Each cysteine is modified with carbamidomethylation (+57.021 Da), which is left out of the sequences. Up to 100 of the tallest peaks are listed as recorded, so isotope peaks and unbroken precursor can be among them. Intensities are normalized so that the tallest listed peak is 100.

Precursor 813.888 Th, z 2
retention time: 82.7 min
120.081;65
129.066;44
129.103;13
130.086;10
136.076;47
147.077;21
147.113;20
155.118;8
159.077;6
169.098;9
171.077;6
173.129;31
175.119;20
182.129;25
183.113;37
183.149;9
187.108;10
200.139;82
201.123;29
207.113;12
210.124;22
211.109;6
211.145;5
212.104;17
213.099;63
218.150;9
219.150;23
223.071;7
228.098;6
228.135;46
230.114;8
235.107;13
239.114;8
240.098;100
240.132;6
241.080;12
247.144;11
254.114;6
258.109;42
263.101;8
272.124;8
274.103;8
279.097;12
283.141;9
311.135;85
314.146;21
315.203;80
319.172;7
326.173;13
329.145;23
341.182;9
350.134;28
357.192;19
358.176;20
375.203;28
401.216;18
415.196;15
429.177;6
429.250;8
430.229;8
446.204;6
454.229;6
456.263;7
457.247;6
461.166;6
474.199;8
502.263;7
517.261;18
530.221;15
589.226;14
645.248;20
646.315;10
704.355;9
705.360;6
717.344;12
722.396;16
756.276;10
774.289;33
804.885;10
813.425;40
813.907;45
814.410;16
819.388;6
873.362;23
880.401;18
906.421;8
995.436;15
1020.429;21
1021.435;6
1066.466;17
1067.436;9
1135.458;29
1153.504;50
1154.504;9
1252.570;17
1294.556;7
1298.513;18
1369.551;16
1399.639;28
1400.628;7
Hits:
1. QVFVSADYAESDPAK, 99%
PTMs: none | Calculated monoisotopic mass: 1625.7573 Da | Share of listed intensity explained: 38% | Bond coverage: 12 of 14 | Protein's organism: Caenorhabditis elegans | Residues whose order the peaks leave open: Q1-V2, A9-E10
What each peak is: imm(F) (120.081) | y1-18 (129.103) | y1-17 (130.086) | imm(Y) (136.076) | y1 (147.113) | a2 (200.139) | y2-17 (201.123) | b2-18 (210.124) | b2-17 (211.109) | y2 (218.150) | b2 (228.135) | internal-SAD (274.103) | y3 (315.203) | internal-ADY (350.134) | b3-18 (357.192) | b3-17 (358.176) | b3 (375.203) | y4 (430.229) | b4-18 (456.263) | b4-17 (457.247) | y5 (517.261) | y7 (717.344) | precursor-18^2+ (804.885) | y8 (880.401) | y9 (995.436) | y10 (1066.466) | y11 (1153.504) | y11 isotope (1154.504) | y12 (1252.570) | b12-18 (1294.556) | y13 (1399.639)
Probable second peptide in the scan: EQAYDFVEDDTTHG (2+, m/z 813.83): y2 (213.099) | b2 (258.109) | y3 (314.146) | b3 (329.145) | y4 (415.196) | y5 (530.221) | y6 (645.248) | y7 (774.289) | y8 (873.362) | y9 (1020.429) | y10 (1135.458) | y11 (1298.513) | y12 (1369.551)

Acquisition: Organisms in this study: Caenorhabditis elegans and Homo sapiens. Protease used: trypsin. Setup: Q Exactive HF, HCD.